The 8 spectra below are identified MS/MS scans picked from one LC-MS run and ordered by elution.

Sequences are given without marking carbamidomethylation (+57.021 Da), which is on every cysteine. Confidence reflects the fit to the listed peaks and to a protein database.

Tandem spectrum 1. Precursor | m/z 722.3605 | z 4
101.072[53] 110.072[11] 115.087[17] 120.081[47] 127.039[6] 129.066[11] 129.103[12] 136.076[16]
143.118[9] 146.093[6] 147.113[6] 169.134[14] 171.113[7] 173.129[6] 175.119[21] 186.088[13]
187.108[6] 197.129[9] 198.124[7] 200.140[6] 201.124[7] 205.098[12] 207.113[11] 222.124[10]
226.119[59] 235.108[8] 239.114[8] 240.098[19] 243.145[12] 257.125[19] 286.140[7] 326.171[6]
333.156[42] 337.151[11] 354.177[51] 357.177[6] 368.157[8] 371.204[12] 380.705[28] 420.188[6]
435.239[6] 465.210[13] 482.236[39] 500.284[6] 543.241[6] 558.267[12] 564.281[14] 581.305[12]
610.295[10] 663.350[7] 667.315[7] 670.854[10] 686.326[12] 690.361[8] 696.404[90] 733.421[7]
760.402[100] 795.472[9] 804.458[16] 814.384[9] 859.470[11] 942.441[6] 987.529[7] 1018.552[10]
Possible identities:
1) FGQPQQQQGQSFGQPQQQVPVEIM(+15.99)R, probability 99%
Bond coverage: 14 of 24
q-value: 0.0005
Observed mass: 2885.413 Da
Fragment annotation: 101.072 is Imm-Q; 120.081 is Imm-F; 175.119 is y1; 205.098 is b2; 326.171 is internal PVE; 333.156 is b3; 354.177 is internal QPQ; 380.705 is y6²⁺; 420.188 is internal GQSF; 435.239 is y3; 482.236 is internal QPQQ; 500.284 is y4-CH4SO; 558.267 is b5; 564.281 is y4; 581.305 is internal PQQQV; 610.295 is internal PQQQQ; 663.350 is y5; 667.315 is internal PQQQQG; 670.854 is y11²⁺; 686.326 is b6; 696.404 is y6-CH4SO; 760.402 is y6; 795.472 is y7-CH4SO; 814.384 is b7; 859.470 is y7; 942.441 is b8; 987.529 is y8

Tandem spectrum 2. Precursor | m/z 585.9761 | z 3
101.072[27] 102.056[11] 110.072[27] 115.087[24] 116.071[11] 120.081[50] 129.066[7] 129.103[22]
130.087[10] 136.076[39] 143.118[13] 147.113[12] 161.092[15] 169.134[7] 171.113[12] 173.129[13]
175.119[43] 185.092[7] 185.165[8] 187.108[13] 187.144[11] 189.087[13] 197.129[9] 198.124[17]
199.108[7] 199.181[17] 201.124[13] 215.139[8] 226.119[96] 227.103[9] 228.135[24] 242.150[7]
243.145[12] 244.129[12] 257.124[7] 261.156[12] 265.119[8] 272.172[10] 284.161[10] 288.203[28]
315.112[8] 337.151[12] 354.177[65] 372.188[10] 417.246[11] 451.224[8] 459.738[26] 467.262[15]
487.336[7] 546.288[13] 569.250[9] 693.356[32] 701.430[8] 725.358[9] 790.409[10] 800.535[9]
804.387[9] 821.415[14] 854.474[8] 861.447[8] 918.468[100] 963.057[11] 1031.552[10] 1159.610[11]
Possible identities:
1) GSVQPQQLPQFEEIR, probability 99%
Bond coverage: 11 of 14
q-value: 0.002
Observed mass: 1754.906 Da
Fragment annotation: 101.072 is Imm-Q; 102.056 is Imm-E; 120.081 is Imm-F; 175.119 is y1; 187.108 is internal SV; 226.119 is b3-H2O; 228.135 is internal VQ; 242.150 is internal QL; 244.129 is b3; 257.124 is internal QQ; 288.203 is y2; 354.177 is b4-H2O; 372.188 is b4; 417.246 is y3; 459.738 is y7²⁺; 467.262 is internal PQQL; 546.288 is y4; 693.356 is y5; 725.358 is b7; 804.387 is y6-NH3; 821.415 is y6; 918.468 is y7; 1031.552 is y8; 1159.610 is y9

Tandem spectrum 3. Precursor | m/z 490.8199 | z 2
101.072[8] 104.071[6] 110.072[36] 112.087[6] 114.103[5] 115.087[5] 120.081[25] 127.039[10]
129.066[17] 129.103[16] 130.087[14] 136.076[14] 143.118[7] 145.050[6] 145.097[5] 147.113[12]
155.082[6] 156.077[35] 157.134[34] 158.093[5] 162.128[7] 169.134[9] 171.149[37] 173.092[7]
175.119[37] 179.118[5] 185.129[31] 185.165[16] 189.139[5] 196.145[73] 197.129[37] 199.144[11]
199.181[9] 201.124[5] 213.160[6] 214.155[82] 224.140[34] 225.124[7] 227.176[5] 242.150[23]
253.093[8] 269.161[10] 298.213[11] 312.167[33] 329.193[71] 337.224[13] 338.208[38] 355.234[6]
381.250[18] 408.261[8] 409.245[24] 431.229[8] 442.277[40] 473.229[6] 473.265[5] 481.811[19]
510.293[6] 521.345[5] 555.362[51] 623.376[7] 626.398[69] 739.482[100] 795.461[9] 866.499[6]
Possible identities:
1) QILALIPGR, probability 99%
Bond coverage: 6 of 8
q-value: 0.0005
Observed mass: 979.625 Da
Fragment annotation: 101.072 is a1; 112.087 is Imm-R-NH3; 155.082 is internal PG; 157.134 is internal LA-CO; 158.093 is y1-NH3; 175.119 is y1; 185.129 is internal LA; 199.181 is internal IL-CO; 214.155 is a2; 224.140 is b2-H2O; 225.124 is b2-NH3; 227.176 is internal IL; 242.150 is b2; 298.213 is internal ILA; 312.167 is y3-NH3; 329.193 is y3; 337.224 is b3-H2O; 338.208 is b3-NH3; 355.234 is b3; 381.250 is internal LIPG; 408.261 is b4-H2O; 409.245 is b4-NH3; 442.277 is y4; 481.811 is prec-H2O²⁺; 521.345 is b5-H2O; 555.362 is y5; 626.398 is y6; 739.482 is y7

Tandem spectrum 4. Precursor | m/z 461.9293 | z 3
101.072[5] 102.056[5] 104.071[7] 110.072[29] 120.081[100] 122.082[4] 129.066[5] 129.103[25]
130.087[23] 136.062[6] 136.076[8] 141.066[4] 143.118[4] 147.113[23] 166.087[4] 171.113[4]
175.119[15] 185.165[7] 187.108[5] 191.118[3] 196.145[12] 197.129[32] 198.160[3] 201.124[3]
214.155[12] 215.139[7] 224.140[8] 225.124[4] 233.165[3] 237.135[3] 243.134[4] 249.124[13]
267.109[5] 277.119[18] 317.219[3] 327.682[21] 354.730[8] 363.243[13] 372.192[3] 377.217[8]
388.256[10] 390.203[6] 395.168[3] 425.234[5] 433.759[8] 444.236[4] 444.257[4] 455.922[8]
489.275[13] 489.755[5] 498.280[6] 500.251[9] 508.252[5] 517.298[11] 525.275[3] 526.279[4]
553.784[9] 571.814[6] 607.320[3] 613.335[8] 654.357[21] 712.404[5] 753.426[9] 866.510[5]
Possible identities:
1) QLFELVHEAGLK, probability 99%
Bond coverage: 9 of 11
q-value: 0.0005
Observed mass: 1382.766 Da
Fragment annotation: 101.072 is a1; 102.056 is Imm-E; 110.072 is Imm-H; 120.081 is Imm-F; 129.066 is internal AG; 129.103 is y1-H2O; 130.087 is y1-NH3; 143.118 is internal GL-CO; 147.113 is y1; 171.113 is internal GL; 214.155 is a2; 215.139 is internal EL-CO; 224.140 is b2-H2O; 225.124 is b2-NH3; 237.135 is internal VH; 243.134 is internal EL; 249.124 is internal FE-CO; 267.109 is internal HE; 277.119 is internal FE; 317.219 is y3; 327.682 is y6²⁺; 372.192 is b3-NH3; 377.217 is y7²⁺; 388.256 is y4; 390.203 is internal LFE; 395.168 is internal HEAG; 425.234 is b7-H2O²⁺; 433.759 is y8²⁺; 455.922 is prec-H2O³⁺; 489.275 is y9-H2O²⁺; 489.755 is b8-H2O²⁺; 498.280 is y9²⁺; 500.251 is b4-H2O; 517.298 is y5; 525.275 is b9-H2O²⁺; 553.784 is b10-H2O²⁺; 571.814 is y10²⁺; 613.335 is b5-H2O; 654.357 is y6; 712.404 is b6-H2O; 753.426 is y7; 866.510 is y8

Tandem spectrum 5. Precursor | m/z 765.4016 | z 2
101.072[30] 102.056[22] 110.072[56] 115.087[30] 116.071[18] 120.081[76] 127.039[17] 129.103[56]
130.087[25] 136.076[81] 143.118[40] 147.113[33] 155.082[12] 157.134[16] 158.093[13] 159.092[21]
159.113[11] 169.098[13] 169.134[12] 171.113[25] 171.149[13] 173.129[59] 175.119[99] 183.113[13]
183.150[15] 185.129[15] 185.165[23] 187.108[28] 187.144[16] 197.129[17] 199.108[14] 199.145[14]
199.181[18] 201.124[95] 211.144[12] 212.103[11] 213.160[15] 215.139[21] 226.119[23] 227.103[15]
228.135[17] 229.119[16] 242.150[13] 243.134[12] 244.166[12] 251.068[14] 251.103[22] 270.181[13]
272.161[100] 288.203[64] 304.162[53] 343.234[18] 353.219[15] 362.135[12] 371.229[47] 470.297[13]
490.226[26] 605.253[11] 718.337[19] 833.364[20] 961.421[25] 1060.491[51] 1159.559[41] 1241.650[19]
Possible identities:
1) SLAVVVQDIDADER, probability 99%
Bond coverage: 11 of 13
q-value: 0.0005
Observed mass: 1528.789 Da
Fragment annotation: 101.072 is Imm-Q; 102.056 is Imm-E; 158.093 is y1-NH3; 173.129 is a2; 175.119 is y1; 183.113 is b2-H2O; 201.124 is b2; 244.166 is a3; 270.181 is internal AVV; 272.161 is b3; 304.162 is y2; 343.234 is a4; 353.219 is b4-H2O; 371.229 is b4; 470.297 is b5; 490.226 is y4; 605.253 is y5; 718.337 is y6; 833.364 is y7; 961.421 is y8; 1060.491 is y9; 1159.559 is y10

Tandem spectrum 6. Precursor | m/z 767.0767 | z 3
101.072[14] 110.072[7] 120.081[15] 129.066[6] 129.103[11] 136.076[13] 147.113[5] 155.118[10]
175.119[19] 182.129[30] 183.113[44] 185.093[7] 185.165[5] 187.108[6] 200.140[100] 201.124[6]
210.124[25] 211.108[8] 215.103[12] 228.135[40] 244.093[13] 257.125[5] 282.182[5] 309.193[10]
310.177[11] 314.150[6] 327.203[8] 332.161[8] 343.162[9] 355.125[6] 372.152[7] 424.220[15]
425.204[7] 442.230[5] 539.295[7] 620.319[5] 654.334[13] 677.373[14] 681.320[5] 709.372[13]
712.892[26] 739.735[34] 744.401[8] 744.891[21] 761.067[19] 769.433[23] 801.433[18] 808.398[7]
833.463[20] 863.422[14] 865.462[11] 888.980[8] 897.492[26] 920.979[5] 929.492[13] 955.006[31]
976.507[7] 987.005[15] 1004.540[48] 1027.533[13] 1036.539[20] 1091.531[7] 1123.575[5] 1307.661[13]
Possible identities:
1) QVVDQQLAGRLPWSTGLQM(+15.99)R, probability 99%
Bond coverage: 11 of 19
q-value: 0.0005
Observed mass: 2298.208 Da
Fragment annotation: 101.072 is a1; 129.066 is internal AG; 175.119 is y1; 187.108 is internal VD-CO; 200.140 is a2; 210.124 is b2-H2O; 211.108 is b2-NH3; 215.103 is internal VD; 228.135 is b2; 244.093 is internal DQ; 257.125 is internal QQ; 309.193 is b3-H2O; 310.177 is b3-NH3; 327.203 is b3; 343.162 is internal VDQ; 372.152 is internal DQQ; 424.220 is b4-H2O; 425.204 is b4-NH3; 442.230 is b4; 539.295 is b10-H2O²⁺; 620.319 is y5; 677.373 is y12-CH4SO²⁺; 681.320 is b6-NH3; 709.372 is y12²⁺; 712.892 is y13-CH4SO²⁺; 744.401 is y7-CH4SO; 744.891 is y13²⁺; 761.067 is prec-H2O³⁺; 769.433 is y14-CH4SO²⁺; 801.433 is y14²⁺; 808.398 is y7; 833.463 is y15-CH4SO²⁺; 865.462 is y15²⁺; 897.492 is y16-CH4SO²⁺; 920.979 is y16-NH3²⁺; 929.492 is y16²⁺; 955.006 is y17-CH4SO²⁺; 987.005 is y17²⁺; 1004.540 is y18-CH4SO²⁺; 1027.533 is y18-H2O²⁺; 1036.539 is y18²⁺; 1091.531 is y9

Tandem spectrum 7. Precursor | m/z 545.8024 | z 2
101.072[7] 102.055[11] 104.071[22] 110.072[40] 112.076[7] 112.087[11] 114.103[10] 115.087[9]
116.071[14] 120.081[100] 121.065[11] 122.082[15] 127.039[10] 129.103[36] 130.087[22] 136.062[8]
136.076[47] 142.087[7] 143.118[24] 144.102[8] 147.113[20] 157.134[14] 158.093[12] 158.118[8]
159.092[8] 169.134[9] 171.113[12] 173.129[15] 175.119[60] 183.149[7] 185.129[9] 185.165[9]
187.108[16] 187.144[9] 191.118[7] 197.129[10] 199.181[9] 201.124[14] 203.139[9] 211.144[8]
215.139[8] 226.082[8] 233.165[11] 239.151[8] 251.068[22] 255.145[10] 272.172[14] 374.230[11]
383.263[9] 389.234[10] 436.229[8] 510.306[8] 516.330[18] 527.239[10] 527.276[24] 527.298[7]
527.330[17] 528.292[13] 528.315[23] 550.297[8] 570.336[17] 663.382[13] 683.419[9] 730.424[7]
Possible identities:
1) ENALLEFVR, probability 90%
Bond coverage: 3 of 8
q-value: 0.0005
Observed mass: 1089.590 Da
Fragment annotation: 102.055 is a1; 112.087 is Imm-R-NH3; 120.081 is Imm-F; 158.093 is y1-NH3; 175.119 is y1; 226.082 is b2-H2O; 550.297 is y4; 663.382 is y5

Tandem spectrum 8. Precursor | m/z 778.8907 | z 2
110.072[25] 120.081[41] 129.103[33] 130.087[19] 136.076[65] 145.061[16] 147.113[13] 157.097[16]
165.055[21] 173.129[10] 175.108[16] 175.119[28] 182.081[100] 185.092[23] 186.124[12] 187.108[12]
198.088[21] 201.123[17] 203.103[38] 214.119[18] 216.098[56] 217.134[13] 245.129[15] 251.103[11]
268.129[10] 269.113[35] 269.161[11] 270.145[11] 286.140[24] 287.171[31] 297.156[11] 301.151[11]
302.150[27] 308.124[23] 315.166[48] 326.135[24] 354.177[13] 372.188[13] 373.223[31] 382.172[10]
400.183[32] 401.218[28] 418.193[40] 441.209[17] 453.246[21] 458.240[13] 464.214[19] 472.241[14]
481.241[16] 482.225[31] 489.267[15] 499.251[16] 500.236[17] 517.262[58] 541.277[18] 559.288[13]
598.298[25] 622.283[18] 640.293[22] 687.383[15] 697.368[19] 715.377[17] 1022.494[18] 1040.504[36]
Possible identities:
1) TTTNVPFGVGTGVGSY, probability 99%
Bond coverage: 8 of 15
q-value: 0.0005
Observed mass: 1555.767 Da
Fragment annotation: 120.081 is Imm-F; 129.103 is internal GV-CO; 136.076 is Imm-Y; 145.061 is internal GS; 157.097 is internal GV; 175.108 is a2; 182.081 is y1; 185.092 is b2-H2O; 186.124 is internal NV-CO; 198.088 is internal TN-H2O; 203.103 is b2; 214.119 is internal NV; 216.098 is internal TN; 217.134 is internal PF-CO; 245.129 is internal PF; 251.103 is y2-H2O; 269.113 is y2; 286.140 is b3-H2O; 297.156 is internal TNV-H2O; 301.151 is internal GVGS; 302.150 is internal PFG; 308.124 is y3-H2O; 315.166 is internal TNV; 326.135 is y3; 400.183 is b4-H2O; 401.218 is internal VPFG; 418.193 is b4; 458.240 is internal NVPF; 464.214 is y5-H2O; 482.225 is y5; 489.267 is a5; 499.251 is b5-H2O; 500.236 is b5-NH3; 517.262 is b5; 559.288 is internal PFGVGT; 622.283 is y7-H2O; 640.293 is y7; 1022.494 is y11-H2O; 1040.504 is y11

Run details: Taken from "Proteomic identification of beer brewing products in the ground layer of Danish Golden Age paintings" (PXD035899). The sample: material: painting ground layer (canvas). The protease here was trypsin. The instrument was Q Exactive HF, and the fragmentation method was HCD.